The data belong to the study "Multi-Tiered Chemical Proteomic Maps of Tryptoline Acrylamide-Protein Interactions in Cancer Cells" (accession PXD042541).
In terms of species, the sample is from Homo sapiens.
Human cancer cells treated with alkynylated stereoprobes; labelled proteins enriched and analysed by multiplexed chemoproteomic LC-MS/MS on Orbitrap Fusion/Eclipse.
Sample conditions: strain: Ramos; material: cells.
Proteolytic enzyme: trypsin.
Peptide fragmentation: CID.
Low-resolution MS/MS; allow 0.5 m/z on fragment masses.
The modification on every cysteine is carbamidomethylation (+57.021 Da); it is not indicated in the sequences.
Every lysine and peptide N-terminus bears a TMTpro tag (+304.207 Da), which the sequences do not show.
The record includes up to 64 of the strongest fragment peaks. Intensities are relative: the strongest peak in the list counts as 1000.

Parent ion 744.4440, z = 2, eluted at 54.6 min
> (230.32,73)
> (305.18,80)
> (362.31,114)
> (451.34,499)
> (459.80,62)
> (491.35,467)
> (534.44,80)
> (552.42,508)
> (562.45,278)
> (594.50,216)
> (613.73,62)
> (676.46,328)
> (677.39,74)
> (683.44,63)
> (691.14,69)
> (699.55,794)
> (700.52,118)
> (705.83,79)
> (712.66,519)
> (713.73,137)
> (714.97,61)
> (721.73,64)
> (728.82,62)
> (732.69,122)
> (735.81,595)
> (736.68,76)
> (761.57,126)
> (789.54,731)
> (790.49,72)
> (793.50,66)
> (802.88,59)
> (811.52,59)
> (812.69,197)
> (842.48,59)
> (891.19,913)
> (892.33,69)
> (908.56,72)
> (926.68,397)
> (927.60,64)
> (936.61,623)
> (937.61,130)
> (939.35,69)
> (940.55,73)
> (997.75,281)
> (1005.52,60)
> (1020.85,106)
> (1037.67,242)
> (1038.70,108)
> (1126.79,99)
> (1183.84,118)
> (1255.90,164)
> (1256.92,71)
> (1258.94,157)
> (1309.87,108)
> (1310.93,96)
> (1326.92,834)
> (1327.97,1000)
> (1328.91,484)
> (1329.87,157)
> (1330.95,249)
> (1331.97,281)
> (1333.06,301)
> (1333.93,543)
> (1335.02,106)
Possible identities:
1) GEANIFTK (0.99)
Precursor error: +6.3 ppm | Matched intensity: 46% | Backbone bonds with an ion: 7 of 7 | Order not shown by the fragments: none
Fragment matches:
ion	m/z
y1	451.34
y2	552.42
y3	699.55
y4	812.69
y5	926.68
y6	997.75
y7	1126.79
b1	362.31
b2	491.35
b3	562.45
b4	676.46
b5	789.54
b6	936.61
b7	1037.67
a3	534.44
a5	761.57
parent-H2O++	735.81
b4 13C	677.39
y3 13C	700.52
b5 13C	790.49
y5 13C	927.60
b6 13C	937.61
b7 13C	1038.70